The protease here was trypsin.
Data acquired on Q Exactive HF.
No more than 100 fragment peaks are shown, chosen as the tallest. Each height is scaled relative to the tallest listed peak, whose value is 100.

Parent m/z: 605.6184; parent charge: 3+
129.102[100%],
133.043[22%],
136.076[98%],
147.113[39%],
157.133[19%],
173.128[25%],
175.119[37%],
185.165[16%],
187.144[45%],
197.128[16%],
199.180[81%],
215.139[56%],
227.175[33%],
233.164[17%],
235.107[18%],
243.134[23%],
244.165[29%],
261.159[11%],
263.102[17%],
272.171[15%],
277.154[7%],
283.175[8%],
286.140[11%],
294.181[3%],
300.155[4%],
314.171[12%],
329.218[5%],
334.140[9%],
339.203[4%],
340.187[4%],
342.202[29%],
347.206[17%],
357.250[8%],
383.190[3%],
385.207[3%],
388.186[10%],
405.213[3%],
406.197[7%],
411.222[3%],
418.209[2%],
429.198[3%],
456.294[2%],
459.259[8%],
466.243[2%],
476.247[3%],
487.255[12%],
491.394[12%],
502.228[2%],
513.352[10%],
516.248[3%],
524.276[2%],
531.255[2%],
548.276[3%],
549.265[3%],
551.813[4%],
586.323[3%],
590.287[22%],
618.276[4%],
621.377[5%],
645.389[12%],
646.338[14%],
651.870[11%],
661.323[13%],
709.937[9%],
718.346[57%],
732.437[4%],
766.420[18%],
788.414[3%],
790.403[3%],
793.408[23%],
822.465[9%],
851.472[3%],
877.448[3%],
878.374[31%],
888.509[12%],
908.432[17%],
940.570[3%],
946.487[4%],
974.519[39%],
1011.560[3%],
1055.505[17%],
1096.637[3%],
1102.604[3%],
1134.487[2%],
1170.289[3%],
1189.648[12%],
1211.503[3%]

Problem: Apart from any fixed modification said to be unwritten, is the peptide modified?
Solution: The answer is yes: carbamidomethylation on C9.

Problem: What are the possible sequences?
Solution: ELYVVDAFC[Carbamidomethyl]GANEATR
Probability correct: 0.99

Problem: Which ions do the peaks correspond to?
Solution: {"immonium C(cam)": 133.043, "immonium Y": 136.076, "y(1)": 175.119, "a(2)": 215.139, "b(2)": 243.134, "internal-VDA": 286.140, "internal-VVD": 314.171, "internal-DAF": 334.140, "y(3)": 347.206, "internal-VVDA": 385.207, "b(3)-H2O": 388.186, "b(3)": 406.197, "y(4)": 476.247, "b(4)-H2O": 487.255, "b(5)-H2O": 586.323, "y(5)": 590.287, "y(6)": 661.323, "y(7)": 718.346, "b(7)": 790.403, "y(8)": 878.374, "y(11)": 1211.503}

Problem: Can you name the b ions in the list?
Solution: b2, b3 and b7.

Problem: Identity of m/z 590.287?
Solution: Peak at m/z 590.287, assigned y(5): the last 5 residues (NEATR), charge 1+.

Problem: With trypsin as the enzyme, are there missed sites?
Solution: None present.

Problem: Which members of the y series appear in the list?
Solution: y1, y3, y4, y5, y6, y7, y8 and y11.